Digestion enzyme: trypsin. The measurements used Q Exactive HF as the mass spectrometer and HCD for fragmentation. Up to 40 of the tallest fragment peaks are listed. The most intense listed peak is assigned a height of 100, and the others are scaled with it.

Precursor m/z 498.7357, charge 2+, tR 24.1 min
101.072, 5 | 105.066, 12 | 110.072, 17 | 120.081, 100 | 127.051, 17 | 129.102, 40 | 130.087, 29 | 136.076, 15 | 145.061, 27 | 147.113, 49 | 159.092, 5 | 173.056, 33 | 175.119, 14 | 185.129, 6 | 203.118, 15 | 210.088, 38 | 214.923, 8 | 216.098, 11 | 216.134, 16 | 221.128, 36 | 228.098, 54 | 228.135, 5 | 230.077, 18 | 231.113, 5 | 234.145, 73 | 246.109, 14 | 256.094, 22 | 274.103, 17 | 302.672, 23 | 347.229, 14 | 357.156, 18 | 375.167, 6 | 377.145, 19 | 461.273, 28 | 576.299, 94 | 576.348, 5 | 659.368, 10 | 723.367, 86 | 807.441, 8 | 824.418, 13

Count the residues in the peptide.
Length: 9 residues.

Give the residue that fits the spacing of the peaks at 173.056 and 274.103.
The gap amounts to 101.047; the matching residue is threonine (T) at residue mass 101.048.

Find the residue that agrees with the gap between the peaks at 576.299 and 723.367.
A gap of 147.068 fits phenylalanine (F), residue mass 147.068.

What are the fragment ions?
147.113: y1
234.145: y2
347.229: y3
461.273: y4
576.299: y5
723.367: y6
824.418: y7
173.056: b2
274.103: b3
129.102: y1-H2O
130.087: y1-NH3
216.134: y2-H2O
256.094: b3-H2O
145.061: a2
246.109: a3
228.135: internal NL
230.077: internal DN
377.145: internal FDN
120.081: Imm-F

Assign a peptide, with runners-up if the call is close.
DGTFDNLSK
Estimated probability: 0.99

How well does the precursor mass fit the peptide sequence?
Calculated m/z 498.7353 implies an error of +0.9 ppm.

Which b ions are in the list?
b2 and b3.

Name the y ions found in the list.
y1, y2, y3, y4, y5, y6 and y7.

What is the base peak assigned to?
The identity of the m/z 120.081 peak is Imm-F: the immonium ion of phenylalanine.